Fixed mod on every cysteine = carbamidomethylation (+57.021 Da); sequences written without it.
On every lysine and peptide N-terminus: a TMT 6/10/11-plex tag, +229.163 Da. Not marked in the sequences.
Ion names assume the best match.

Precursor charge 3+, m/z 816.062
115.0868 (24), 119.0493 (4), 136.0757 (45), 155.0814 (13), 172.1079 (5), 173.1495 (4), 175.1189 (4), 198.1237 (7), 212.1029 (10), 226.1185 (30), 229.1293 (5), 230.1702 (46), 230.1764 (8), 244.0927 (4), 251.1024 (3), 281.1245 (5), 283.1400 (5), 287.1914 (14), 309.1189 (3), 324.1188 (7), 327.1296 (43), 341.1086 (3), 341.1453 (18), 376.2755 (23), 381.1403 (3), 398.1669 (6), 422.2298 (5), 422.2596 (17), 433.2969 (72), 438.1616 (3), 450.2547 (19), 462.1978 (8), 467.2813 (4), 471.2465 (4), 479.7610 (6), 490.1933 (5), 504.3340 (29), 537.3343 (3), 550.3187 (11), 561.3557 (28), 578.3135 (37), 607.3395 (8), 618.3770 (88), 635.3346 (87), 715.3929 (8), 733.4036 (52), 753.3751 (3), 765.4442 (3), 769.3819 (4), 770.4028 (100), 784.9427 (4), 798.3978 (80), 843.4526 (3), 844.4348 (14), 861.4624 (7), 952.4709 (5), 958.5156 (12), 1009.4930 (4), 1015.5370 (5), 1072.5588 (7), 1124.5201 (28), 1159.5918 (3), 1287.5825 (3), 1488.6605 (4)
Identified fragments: Imm-Y = 136.0757; PG internal = 155.0814; PQ-CO internal = 198.1237; PGG internal = 212.1029; PQ internal = 226.1185; intact tag = 230.1702; QD internal = 244.0927; YS internal = 251.1024; GPQ internal = 283.1400; b1+ = 287.1914; PGGD internal = 327.1296; PQD internal = 341.1453; y1+ = 376.2755; GPQD internal = 398.1669; y7-H2O++ = 422.2298; a2+ = 422.2596; y2+ = 433.2969; b2+ = 450.2547; y8-NH3++ = 471.2465; y8++ = 479.7610; PGGDY internal = 490.1933; y3+ = 504.3340; a3+ = 550.3187; y4+ = 561.3557; b3+ = 578.3135; a4+ = 607.3395; y5+ = 618.3770; b4+ = 635.3346; y6-H2O+ = 715.3929; y6+ = 733.4036; a5+ = 770.4028; b5+ = 798.3978; y7-H2O+ = 843.4526; y7-NH3+ = 844.4348; y7+ = 861.4624; b7+ = 952.4709; y8+ = 958.5156; b8+ = 1009.4930; y9+ = 1015.5370; y10+ = 1072.5588; b9+ = 1124.5201; y11+ = 1159.5918; b10+ = 1287.5825; b13+ = 1488.6605
Putative IDs:
1. GYQGYPGGDYSGGPQDGGAGK (99%)
Mods: only the fixed ones
Chemical formula: C101[13C]8H158N26[15N]2O36
Share of listed intensity explained: 91%
Cleavages seen: 19 of 20
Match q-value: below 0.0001
Protein: AT-rich interactive domain-containing protein 1A (ARID1A, O14497)
Protein's organism: Homo sapiens
Observed mass: 2445.164 Da

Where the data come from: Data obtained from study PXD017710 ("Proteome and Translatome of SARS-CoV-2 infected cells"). Sample origin: Homo sapiens. Sample details: run type: fraction series; material: cells; fraction: 2. The proteins had been digested by trypsin. Acquisition details: instrument Q Exactive HF, fragmentation HCD.